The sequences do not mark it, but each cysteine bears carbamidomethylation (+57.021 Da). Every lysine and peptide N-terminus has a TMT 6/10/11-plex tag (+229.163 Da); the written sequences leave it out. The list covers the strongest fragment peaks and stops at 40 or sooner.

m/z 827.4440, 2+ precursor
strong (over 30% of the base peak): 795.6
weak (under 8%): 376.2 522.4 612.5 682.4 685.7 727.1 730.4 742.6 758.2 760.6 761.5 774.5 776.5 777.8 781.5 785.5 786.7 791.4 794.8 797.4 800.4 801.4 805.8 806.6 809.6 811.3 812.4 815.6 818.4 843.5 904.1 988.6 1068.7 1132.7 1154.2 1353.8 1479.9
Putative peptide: AAGM[Oxidation]LSQLDLFSR, probability 0.90
Calculated monoisotopic mass: 1652.8759 Da | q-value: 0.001 | Neutral mass: 1652.873 Da | Order not shown by the fragments: A1-S6, Q7-D9, L10-R13
Labelled peaks: y4 at 522.4 | b6 at 776.5 | precursor-H2O²⁺ at 818.4 | b9 at 1132.7

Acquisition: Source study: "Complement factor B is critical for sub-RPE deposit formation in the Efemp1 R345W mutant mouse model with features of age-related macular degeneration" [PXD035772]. This sample is of Mus musculus origin. Digestion enzyme: trypsin. How were the spectra acquired? On Orbitrap Fusion Lumos, using CID. Fragment masses are of low resolution, good to about 0.5 m/z.